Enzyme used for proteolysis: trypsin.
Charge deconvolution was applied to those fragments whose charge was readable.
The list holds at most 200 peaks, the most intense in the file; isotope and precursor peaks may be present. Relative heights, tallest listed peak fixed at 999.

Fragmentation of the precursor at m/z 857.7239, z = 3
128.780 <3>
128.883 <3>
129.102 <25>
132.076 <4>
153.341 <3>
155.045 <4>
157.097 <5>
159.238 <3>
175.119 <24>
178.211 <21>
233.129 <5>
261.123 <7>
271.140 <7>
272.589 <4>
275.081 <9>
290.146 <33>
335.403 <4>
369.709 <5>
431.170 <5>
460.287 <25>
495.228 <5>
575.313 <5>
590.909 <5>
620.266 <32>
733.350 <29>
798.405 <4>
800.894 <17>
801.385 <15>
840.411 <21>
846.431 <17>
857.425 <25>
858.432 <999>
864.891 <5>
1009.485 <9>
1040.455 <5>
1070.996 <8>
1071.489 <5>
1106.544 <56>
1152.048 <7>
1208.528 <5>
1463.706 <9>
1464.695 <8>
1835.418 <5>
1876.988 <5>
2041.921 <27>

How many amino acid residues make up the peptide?
23 residues long.

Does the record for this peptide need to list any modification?
Yes. To be listed: carbamidomethylation on C4.

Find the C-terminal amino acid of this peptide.
Arginine, R.

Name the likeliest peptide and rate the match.
GVNC(cam)VDYYHGGDKPYLISGADDR
Match probability: 99%

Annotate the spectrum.
1106.544 y(10)+, 290.146 y(2)+, 620.266 y(6)+, 733.350 y(7)+, 2041.921 y(18)+, 129.102 a(2)+, 175.119 y(1)+, 846.431 y(8)+, 800.894 y(15)++, 1463.706 y(14)+, 1009.485 y(9)+, 275.081 internal NC(cam), 1070.996 y(19)++, 271.140 b(3)+, 261.123 internal PY, 431.170 b(4)+, 1071.489 y(19)++ iso1, 157.097 b(2)+, 233.129 internal PY-CO